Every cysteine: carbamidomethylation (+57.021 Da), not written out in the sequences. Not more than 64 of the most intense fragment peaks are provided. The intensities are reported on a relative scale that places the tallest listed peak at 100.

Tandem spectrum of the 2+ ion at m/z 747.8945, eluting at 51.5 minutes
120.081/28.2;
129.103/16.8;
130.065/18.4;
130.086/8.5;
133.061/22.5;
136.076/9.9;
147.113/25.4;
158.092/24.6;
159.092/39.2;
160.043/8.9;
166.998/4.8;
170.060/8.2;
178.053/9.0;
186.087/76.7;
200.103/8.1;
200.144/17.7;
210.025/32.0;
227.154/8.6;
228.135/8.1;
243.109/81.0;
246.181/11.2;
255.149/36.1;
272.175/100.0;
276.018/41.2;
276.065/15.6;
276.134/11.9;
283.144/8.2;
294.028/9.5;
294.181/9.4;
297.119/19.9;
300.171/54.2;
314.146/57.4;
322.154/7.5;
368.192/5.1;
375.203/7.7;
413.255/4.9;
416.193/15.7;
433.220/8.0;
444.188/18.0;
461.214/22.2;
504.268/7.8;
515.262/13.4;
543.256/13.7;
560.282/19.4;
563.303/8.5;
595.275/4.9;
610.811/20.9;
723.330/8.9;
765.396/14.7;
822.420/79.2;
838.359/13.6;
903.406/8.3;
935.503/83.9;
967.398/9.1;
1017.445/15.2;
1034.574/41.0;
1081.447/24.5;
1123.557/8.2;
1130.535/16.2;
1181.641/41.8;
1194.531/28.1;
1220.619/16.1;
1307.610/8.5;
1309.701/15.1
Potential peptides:
- NAGAFVIGTTSTEVK [99%]
Calculated monoisotopic mass: 1493.7726 Da; Precursor error: +1.3 ppm; Matched intensity: 52%; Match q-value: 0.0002; Protein's organism: Porites lobata; Residues whose order the peaks leave open: N1-A2, S11-E13
Fragment annotation: {"147.113": "y1+", "246.181": "y2+", "563.303": "y5+", "765.396": "y7+", "822.420": "y8+", "935.503": "y9+", "1034.574": "y10+", "1181.641": "y11+", "1309.701": "y13+", "186.087": "b2+", "243.109": "b3+", "314.146": "b4+", "461.214": "b5+", "560.282": "b6+", "129.103": "y1-H2O+", "130.086": "y1-NH3+", "297.119": "b4-NH3+", "444.188": "b5-NH3+", "543.256": "b6-NH3+", "158.092": "a2+", "433.220": "a5+", "200.103": "internal AGA", "276.134": "internal GAF", "375.203": "internal GAFV", "120.081": "F immonium"}
Further peaks fit a co-eluting peptide: WLLNEDQM(+15.99)ATEK (2+), giving b2+ 300.171, b3+ 413.255, y5+ 595.275, y6+ 723.330, y7+ 838.359, y8+ 967.398, y9+ 1081.447, y10+ 1194.531, y11+ 1307.610

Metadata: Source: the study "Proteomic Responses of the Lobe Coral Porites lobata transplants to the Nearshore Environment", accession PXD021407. Material from Porites lobata was analysed. Digestion protease: trypsin. Fragmentation by HCD; spectra measured on Q Exactive.